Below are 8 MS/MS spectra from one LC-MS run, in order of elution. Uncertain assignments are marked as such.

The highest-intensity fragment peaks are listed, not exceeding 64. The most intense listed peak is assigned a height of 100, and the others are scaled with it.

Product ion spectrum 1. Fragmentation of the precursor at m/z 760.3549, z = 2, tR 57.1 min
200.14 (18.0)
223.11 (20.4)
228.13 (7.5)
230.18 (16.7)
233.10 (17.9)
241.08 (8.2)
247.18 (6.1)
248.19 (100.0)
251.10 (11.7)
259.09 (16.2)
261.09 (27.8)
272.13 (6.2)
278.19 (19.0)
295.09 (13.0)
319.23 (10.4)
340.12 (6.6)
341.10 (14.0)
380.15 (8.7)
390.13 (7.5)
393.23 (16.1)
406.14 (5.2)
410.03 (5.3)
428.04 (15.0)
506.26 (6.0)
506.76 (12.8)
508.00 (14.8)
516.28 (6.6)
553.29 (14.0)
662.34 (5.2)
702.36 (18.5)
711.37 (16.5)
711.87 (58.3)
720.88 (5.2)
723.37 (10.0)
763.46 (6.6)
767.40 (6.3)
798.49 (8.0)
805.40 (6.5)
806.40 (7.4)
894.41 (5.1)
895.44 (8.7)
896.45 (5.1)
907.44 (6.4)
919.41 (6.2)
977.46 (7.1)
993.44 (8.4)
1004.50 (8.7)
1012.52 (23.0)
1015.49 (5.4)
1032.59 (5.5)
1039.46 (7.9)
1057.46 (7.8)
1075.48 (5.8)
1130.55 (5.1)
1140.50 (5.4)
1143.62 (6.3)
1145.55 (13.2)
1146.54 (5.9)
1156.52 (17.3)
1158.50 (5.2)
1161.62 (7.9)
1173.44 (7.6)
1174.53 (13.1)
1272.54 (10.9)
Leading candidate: MEESFS[+79.9663]SK[+4.0251]YVPK[+4.0251], very low / MEESFSS[+79.9663]K[+4.0251]YVPK[+4.0251], very low
The site of the modification is ambiguous.
Assigned peaks under the best match:
248.19 y2+
261.09 b2+
233.10 a2+
230.18 y2-H2O+
711.37 p-H3PO4++
1174.53 b10-H3PO4+
1272.54 b10+
798.49 y7-H3PO4+
1161.62 y10-H3PO4+
1173.44 b9+
390.13 b3+
1075.48 b9-H3PO4+
1032.59 y9-H3PO4+

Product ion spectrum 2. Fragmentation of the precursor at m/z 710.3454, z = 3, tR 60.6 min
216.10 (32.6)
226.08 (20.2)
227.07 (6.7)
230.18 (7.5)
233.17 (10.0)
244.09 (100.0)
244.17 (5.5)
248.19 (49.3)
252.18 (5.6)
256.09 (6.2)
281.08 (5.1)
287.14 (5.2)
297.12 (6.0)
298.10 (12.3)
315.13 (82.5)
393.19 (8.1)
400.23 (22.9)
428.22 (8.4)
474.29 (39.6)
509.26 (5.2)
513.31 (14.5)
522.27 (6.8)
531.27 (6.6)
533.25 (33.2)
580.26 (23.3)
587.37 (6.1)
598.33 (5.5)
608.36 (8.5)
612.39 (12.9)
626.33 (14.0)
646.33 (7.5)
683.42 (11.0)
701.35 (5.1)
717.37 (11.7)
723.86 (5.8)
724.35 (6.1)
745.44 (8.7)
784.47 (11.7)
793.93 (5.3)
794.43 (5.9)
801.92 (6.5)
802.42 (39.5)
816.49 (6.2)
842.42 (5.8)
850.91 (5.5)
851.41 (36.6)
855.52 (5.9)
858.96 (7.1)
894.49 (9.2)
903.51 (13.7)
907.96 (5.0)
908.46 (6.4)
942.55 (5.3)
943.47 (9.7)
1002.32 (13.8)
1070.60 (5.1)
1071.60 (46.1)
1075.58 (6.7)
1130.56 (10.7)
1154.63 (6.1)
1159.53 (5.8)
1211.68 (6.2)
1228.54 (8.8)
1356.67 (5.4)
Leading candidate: NEALPSAHGT[+79.9663]PASASALPEPK[+4.0251], very high
Assigned peaks:
244.09 b2+
315.13 b3+
248.19 y2+
1071.60 y11+
474.29 y4+
802.42 y17-H3PO4++
851.41 y17++
216.10 a2+
400.23 y8-NH3++
226.08 b2-H2O+
903.51 y9+
298.10 b3-NH3+
943.47 y19++
894.49 y19-H3PO4++
745.44 y7+
428.22 b4+
393.19 int. PSAH
230.18 y2-H2O+
858.96 y18-H3PO4++
227.07 b2-NH3+
908.46 y18++ 13C
816.49 y8+
587.37 y5+
1154.63 y12-H3PO4+
297.12 b3-H2O+
723.86 y14++
287.14 a3+
907.96 y18++

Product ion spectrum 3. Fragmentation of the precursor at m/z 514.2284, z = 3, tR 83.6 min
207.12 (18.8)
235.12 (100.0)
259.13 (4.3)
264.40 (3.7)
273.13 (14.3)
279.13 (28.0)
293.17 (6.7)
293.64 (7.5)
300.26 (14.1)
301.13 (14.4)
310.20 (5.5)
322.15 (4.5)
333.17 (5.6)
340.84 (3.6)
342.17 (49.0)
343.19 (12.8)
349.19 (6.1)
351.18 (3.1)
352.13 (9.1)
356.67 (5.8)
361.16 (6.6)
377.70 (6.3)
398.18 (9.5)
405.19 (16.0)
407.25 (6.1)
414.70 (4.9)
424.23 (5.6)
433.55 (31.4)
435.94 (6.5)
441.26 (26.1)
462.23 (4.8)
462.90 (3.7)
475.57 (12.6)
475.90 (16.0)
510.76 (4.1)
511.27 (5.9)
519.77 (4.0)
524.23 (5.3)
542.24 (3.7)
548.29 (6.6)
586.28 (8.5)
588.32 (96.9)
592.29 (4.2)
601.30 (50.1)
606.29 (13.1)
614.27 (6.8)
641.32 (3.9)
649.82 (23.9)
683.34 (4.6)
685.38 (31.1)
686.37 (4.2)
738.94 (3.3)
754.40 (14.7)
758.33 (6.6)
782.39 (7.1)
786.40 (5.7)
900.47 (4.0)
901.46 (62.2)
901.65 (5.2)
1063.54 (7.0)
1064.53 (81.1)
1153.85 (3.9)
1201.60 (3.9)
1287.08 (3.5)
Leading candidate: GSPHYFS[+79.9663]PFR[+6.0201]PY, very high
Assigned peaks:
235.12 int. PH
588.32 y4+
1064.53 y8-H3PO4+
901.46 y7-H3PO4+
601.30 y9-H3PO4++
685.38 y5+
279.13 y2+
441.26 y3+
649.82 y10-H3PO4++
207.12 int. PH-CO
754.40 y6-H3PO4+
301.13 int. HY
273.13 int. HY-CO
343.19 y5++
398.18 int. PHY
758.33 b7-H3PO4+
361.16 b4-H2O+
377.70 y6-H3PO4++
407.25 int. PFR[+6.0201]
424.23 y3-NH3+
310.20 int. FR[+6.0201]
524.23 b5-H2O+
322.15 int. SPH
1201.60 y9-H3PO4+
542.24 b5+

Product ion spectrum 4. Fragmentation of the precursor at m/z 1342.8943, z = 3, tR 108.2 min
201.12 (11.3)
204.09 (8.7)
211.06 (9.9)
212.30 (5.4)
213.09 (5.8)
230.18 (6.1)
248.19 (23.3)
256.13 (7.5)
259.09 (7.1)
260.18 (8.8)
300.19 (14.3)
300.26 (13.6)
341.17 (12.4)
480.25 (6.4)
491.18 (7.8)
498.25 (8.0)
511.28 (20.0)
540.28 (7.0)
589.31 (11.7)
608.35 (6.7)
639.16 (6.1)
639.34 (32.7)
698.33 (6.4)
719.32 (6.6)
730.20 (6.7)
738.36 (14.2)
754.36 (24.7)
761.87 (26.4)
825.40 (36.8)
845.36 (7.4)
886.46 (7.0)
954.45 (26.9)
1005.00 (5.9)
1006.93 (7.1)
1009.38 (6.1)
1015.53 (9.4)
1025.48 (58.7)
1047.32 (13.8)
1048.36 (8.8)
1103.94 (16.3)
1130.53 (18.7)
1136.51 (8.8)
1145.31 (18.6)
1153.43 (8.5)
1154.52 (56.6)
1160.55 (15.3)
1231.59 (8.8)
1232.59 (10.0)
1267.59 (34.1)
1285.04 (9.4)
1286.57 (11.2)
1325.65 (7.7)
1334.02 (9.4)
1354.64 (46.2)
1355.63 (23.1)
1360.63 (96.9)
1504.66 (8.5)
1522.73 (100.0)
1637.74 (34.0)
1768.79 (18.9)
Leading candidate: EAPER[+6.0201]PSLEDTEPSDS[+79.9663]GDEMMDPASLEAEADQGLC[+57.0215]R[+6.0201], low / EAPER[+6.0201]PSLEDTEPS[+79.9663]DSGDEMMDPASLEAEADQGLC[+57.0215]R[+6.0201], low
The site of the modification is ambiguous.
Assigned peaks under the best match:
1522.73 y14+
1360.63 b12+
1025.48 y9+
1154.52 y10+
1354.64 y12+
825.40 y7+
1267.59 y11+
1637.74 y15+
639.34 y5+
954.45 y8+
761.87 y14++
754.36 y6+
511.28 y4+
1768.79 y16+
1130.53 b10+
341.17 y2+
589.31 b5+
201.12 int. SL
1232.59 b11+ 13C
1334.02 y24++
1015.53 b9+
1285.04 y24-H3PO4++
260.18 int. R[+6.0201]P
1136.51 y10-H2O+
1231.59 b11+
256.13 int. PAS
886.46 b8+
213.09 int. DP

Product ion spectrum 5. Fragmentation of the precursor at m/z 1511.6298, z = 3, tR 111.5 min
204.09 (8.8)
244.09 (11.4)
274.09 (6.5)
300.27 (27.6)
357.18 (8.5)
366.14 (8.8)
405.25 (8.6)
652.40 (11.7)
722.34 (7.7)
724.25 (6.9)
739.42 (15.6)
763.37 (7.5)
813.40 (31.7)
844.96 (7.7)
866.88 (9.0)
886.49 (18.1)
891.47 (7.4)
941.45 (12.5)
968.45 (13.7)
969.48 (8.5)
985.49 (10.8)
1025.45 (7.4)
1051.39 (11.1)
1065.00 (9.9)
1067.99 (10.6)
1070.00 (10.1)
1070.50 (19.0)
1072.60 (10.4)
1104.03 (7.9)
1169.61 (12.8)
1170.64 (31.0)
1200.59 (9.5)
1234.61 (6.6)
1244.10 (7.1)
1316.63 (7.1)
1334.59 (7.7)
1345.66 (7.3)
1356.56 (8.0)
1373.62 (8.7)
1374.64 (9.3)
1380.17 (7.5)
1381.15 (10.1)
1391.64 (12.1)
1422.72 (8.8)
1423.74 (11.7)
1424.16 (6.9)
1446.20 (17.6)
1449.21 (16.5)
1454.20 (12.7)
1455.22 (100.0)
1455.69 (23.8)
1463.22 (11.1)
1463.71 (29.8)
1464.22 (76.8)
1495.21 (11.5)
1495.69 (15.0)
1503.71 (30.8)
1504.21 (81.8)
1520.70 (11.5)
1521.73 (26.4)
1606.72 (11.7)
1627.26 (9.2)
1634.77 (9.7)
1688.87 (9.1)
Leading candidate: SLLQENNWPPHR[+6.0201]PIPEYGTYSLC[+57.0215]SSQS[+79.9663]SS[+79.9663]PTEMDENES, very low / SLLQENNWPPHR[+6.0201]PIPEYGTYSLC[+57.0215]SSQSS[+79.9663]S[+79.9663]PTEMDENES, very low / SLLQENNWPPHR[+6.0201]PIPEYGTYSLC[+57.0215]S[+79.9663]SQSSS[+79.9663]PTEMDENES, very low / SLLQENNWPPHR[+6.0201]PIPEYGTYSLC[+57.0215]SS[+79.9663]QSSS[+79.9663]PTEMDENES, very low
The site of the modification is ambiguous.
Assigned peaks under the best match:
968.45 b8-NH3+
1051.39 y9+
844.96 b14++
1380.17 b23++
1316.63 b11+
724.25 y6+
1234.61 b21-H2O++

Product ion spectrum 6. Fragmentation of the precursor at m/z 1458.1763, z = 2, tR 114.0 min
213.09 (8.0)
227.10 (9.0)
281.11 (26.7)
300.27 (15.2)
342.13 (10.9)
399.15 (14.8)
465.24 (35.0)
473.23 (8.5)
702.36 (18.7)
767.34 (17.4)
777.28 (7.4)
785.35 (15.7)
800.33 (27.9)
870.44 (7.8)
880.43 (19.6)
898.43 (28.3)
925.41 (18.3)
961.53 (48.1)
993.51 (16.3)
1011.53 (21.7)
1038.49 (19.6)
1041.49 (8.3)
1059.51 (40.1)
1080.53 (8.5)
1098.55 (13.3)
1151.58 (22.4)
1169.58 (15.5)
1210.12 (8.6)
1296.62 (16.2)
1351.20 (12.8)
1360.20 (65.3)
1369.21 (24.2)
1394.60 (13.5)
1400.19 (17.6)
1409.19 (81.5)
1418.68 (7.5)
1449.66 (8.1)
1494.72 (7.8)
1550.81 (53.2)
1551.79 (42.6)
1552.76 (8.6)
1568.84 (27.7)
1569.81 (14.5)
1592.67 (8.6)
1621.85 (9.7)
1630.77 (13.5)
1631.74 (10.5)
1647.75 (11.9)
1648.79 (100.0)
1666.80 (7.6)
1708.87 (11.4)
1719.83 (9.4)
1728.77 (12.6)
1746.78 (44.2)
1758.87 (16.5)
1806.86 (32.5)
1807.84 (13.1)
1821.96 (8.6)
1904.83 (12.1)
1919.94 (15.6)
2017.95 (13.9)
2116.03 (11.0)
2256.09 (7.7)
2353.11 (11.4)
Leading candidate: GPEDSWLLLSAPGPTPAS[+79.9663]PR[+6.0201]PAS[+79.9663]PC[+57.0215]GK[+4.0251], high
Assigned peaks:
1648.79 y16-H3PO4+
1409.19 p-H3PO4++
961.53 y9-H3PO4+
1746.78 y16+
1059.51 y9+
465.24 y4+
1806.86 y18-H3PO4+
898.43 b8+
800.33 y7+
1151.58 b11-H2O+
1011.53 b9+
880.43 b8-H2O+
702.36 y7-H3PO4+
767.34 b7-H2O+
1758.87 b18-H3PO4+
993.51 b9-H2O+
1296.62 y12-H3PO4+
785.35 b7+
1919.94 y19-H3PO4+
1169.58 b11+
399.15 b4+
2017.95 y19+
1394.60 y12+
1098.55 b10+
1728.77 y16-H2O+
1904.83 y18+
2353.11 b23-H3PO4+
2116.03 b20+
342.13 int. PED
1719.83 y17-H3PO4+
227.10 int. PE
1592.67 y14+
1210.12 y23-H3PO4++
1080.53 b10-H2O+
1041.49 y9-H2O+
1449.66 p-NH3++
870.44 a8+
1494.72 y14-H3PO4+

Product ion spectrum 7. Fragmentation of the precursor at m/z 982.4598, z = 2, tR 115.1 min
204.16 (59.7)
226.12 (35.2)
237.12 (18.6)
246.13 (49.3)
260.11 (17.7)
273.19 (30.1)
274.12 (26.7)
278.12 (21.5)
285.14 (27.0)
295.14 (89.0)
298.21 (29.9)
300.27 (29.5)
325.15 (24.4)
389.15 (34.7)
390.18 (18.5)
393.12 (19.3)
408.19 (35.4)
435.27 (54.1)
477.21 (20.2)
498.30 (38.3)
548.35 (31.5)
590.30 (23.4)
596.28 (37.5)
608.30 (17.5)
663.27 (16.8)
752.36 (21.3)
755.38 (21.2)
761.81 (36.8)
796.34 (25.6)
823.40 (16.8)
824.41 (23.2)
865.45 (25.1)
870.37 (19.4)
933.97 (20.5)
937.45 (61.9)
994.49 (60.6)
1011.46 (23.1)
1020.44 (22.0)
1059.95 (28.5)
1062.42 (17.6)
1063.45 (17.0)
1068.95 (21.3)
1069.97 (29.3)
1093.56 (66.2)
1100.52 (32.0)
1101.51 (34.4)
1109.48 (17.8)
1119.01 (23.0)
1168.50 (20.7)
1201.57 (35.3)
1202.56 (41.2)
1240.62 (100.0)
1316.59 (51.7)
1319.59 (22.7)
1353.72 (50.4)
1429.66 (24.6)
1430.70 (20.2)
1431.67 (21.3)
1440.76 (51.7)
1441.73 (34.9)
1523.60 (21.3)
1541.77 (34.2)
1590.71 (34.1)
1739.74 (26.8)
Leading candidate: SS[+79.9663]PATSLFVELDEEEVK[+4.0251], low / S[+79.9663]SPATSLFVELDEEEVK[+4.0251], low
The site of the modification is ambiguous.
Assigned peaks under the best match:
1240.62 y10+
1093.56 y9+
994.49 y8+
1440.76 y12+
1353.72 y11+
1541.77 y13+
865.45 y7+
325.15 b4-H3PO4+
752.36 y6+

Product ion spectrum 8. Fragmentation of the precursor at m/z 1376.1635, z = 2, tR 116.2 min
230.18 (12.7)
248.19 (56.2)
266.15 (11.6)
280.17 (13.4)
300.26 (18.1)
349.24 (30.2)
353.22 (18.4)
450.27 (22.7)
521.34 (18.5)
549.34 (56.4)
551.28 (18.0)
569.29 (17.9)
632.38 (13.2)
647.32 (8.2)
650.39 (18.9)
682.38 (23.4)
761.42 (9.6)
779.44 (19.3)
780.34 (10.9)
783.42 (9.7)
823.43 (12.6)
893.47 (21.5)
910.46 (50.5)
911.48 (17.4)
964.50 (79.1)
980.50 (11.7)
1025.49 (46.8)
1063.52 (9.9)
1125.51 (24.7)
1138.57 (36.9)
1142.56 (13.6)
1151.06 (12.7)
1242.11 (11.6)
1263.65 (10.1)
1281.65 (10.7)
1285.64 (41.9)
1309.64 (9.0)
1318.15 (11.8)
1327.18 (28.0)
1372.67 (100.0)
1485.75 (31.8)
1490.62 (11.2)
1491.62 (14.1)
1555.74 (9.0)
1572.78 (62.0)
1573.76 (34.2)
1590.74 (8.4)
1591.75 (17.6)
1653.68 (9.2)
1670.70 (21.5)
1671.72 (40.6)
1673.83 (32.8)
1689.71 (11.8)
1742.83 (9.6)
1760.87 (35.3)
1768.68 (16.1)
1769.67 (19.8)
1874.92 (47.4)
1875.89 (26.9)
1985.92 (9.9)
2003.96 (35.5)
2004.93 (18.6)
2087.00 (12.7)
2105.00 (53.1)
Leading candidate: VALS[+79.9663]PVTENSTSLSFLDSC[+57.0215]NSLTPK[+4.0251], very high
Assigned peaks:
1372.67 y12+
1572.78 y14+
549.34 b6-H3PO4+
248.19 y2+
2105.00 y19+
910.46 y8+
1874.92 y17+
1025.49 y9+
1285.64 y11+
1138.57 y10+
2003.96 y18+
1760.87 y16+
1673.83 y15+
1485.75 y13+
349.24 y3+
1327.18 p-H3PO4++
450.27 b5-H3PO4+
893.47 b9-H3PO4+
779.44 b8-H3PO4+
650.39 b7-H3PO4+
353.22 b4-H3PO4+
1142.56 y21-NH3++
230.18 y2-H2O+
2087.00 y19-H2O+
1151.06 y21++
823.43 y7+
980.50 b10-H3PO4+
1242.11 y23-H3PO4++
647.32 b6+

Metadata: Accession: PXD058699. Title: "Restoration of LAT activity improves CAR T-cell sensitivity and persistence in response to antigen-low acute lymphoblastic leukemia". Origin (species): Homo sapiens. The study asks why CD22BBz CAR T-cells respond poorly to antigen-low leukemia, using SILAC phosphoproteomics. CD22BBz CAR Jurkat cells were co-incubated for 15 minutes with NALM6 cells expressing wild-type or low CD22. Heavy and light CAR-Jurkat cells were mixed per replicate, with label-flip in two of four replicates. Sample conditions: strain: Jurkat (CD22BBz CAR clone) co-incubated with NALM6; material: cells; time: 15 min co-incubation; extract: phosphopeptides (TiO2 and Fe-NTA enrichment); fraction: high pH fraction 5. Proteolytic enzyme: trypsin. Peptides were fragmented with HCD and the spectra were recorded on Q Exactive HF-X.